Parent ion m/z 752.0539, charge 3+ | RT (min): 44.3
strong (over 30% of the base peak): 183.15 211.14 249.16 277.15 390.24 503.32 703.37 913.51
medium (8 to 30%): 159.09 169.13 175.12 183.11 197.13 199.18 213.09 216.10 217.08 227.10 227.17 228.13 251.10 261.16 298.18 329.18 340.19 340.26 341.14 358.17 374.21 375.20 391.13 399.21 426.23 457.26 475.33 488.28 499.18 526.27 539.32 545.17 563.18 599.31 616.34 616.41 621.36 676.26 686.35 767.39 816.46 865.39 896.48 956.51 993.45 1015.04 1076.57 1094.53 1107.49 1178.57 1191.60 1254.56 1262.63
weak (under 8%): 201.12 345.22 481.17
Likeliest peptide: YILILGDGM[+15.9949]ADYPISQLNNK, probability 99%
PTMs: oxidation on M9
Elemental formula: C101H160N24O32S
Monoisotopic mass: 2253.1351 Da
Precursor error: +2.1 ppm
Share of listed intensity explained: 77%
Cleavages seen: 14 of 19
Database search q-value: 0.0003
Source protein: Proposed homoserine kinase (Cthe_1292, A3DEZ5)
Organism: Acetivibrio thermocellus
Measured neutral mass: 2253.140 Da
Ion assignments:
ion	m/z
IS-H2O internal	183.11
PI-CO internal	183.15
IL-CO internal	199.18
IS internal	201.12
PI internal	211.14
SQ internal	216.10
IL internal	227.17
LN internal	228.13
a2+	249.16
y2+	261.16
b2+	277.15
PIS internal	298.18
ISQ internal	329.18
ILI internal	340.26
y3-NH3+	358.17
YPI internal	374.21
y3+	375.20
b3+	390.24
DGM[+15.9949]A internal	391.13
PISQ internal	426.23
y8++	457.26
a4+	475.33
y4+	488.28
b4+	503.32
y5-NH3+	599.31
y5+	616.34
b5+	616.41
y6-NH3+	686.35
y6+	703.37
y7+	816.46
y8-NH3+	896.48
y8+	913.51
y9+	1076.57
b11+	1178.57
y10+	1191.60
y11+	1262.63

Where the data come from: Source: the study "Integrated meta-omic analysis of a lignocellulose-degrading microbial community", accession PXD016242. Sample conditions: organism: SEM1b microbial consortium (Ruminiclostridium thermocellum, Coprothermobacter proteolyticus, Methanothermobacter thermautotrophicus and others); material: cells from culture; medium: spruce cellulose medium; time: 13 h. The sample was digested using trypsin. Spectra were acquired by HCD fragmentation; the instrument was Q Exactive.